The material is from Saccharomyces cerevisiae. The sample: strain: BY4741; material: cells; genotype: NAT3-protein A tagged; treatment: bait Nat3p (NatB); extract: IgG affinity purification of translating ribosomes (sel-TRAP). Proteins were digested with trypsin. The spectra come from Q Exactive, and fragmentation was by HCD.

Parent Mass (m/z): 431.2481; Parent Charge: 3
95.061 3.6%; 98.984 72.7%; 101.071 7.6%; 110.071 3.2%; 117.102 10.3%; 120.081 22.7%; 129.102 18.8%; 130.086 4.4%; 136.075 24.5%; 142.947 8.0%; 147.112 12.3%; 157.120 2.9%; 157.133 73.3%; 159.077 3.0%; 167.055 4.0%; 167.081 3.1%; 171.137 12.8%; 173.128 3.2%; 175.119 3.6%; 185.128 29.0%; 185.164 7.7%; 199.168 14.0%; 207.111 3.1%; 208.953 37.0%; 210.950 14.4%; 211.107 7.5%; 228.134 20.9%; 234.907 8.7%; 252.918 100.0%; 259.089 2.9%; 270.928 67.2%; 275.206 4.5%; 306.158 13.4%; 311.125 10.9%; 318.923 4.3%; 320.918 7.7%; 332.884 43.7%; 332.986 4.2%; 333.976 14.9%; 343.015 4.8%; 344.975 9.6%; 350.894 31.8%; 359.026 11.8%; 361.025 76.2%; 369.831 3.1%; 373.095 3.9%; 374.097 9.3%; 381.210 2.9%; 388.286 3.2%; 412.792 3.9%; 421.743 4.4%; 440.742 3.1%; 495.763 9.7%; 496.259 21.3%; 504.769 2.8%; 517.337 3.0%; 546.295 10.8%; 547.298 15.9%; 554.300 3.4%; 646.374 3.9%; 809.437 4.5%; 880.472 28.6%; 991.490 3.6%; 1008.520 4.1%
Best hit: ALVQAYEELKK (prob. 0.99)
PTMs: none | Theoretical neutral mass: 1290.7184 Da | Matched intensity: 26% | Backbone bonds with an ion: 9 of 10 | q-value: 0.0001
Identified fragments: 147.112 (y1); 275.206 (y2); 388.286 (y3); 517.337 (y4); 646.374 (y5); 809.437 (y6); 880.472 (y7); 440.742 (y7++); 1008.520 (y8); 504.769 (y8++); 554.300 (y9++); 185.128 (b2); 129.102 (y1-H2O); 130.086 (y1-NH3); 495.763 (y8-H2O++); 496.259 (y8-NH3++); 157.133 (a2); 101.071 (immonium Q); 136.075 (immonium Y)